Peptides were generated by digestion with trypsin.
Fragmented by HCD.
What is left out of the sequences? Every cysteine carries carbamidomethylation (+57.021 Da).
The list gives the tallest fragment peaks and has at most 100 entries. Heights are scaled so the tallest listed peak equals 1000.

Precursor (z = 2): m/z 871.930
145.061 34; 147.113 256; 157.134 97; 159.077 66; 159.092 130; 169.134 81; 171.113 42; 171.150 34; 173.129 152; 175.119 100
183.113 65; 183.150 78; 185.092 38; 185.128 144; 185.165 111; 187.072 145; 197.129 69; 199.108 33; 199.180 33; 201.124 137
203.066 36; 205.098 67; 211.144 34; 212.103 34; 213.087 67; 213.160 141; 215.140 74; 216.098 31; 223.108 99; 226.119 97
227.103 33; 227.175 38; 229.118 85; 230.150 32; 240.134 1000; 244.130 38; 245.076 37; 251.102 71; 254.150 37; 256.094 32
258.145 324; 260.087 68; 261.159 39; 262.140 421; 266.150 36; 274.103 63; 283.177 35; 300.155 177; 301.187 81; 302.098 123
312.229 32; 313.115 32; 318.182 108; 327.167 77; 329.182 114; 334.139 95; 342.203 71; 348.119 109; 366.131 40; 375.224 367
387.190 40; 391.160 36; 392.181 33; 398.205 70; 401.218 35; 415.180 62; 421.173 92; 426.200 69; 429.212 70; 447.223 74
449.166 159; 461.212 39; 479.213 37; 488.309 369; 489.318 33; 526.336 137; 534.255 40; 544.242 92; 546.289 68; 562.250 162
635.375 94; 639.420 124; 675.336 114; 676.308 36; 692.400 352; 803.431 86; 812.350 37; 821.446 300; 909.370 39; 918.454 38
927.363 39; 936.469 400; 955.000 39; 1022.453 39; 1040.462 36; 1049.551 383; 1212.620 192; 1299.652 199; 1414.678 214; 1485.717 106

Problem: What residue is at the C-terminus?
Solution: It is lysine (K).

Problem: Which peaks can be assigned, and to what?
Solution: 145.06 b2, 147.11 y1, 157.13 internal-LA-CO, 159.08 internal-AD-CO, 173.13 internal-SL-CO, 183.11 internal-SL-H2O, 185.13 internal-LA, 187.07 internal-AD, 199.18 internal-LL-CO, 201.12 internal-SL, 203.07 internal-DS, 205.10 internal-GF, 223.11 internal-SY-CO, 227.18 internal-LL, 229.12 internal-LD, 230.15 a3, 240.13 b3-H2O, 244.13 y2-H2O, 245.08 internal-DE, 251.10 internal-SY, 256.09 internal-ADS-H2O, 258.15 b3, 261.16 internal-FL, 262.14 y2, 274.10 internal-ADS, 300.16 internal-LAD, 301.19 a4, 302.10 internal-DEG, 318.18 internal-GFL, 329.18 b4, 334.14 internal-EGF, 342.20 internal-LLD, 348.12 internal-DSY-H2O, 366.13 internal-DSY, 375.22 y3, 387.19 internal-SLAD, 392.18 internal-YLD, 415.18 internal-LDEG, 426.20 b5-H2O, 447.22 internal-EGFL, 449.17 internal-DEGF, 479.21 internal-DSYL, 488.31 y4, 635.38 y5, 692.40 y6, 803.43 y7-H2O, 821.45 y7, 918.45 y8-H2O, 936.47 y8, 1049.55 y9, 1212.62 y10, 1299.65 y11, 1414.68 y12, 1485.72 y13

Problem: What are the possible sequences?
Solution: GSLADSYLDEGFLLDK (0.99)

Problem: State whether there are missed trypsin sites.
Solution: Zero.

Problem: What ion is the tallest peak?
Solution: The peak at m/z 240.134 belongs to b3-H2O, i.e. the first 3 residues (GSL), charge 1+ after loss of water.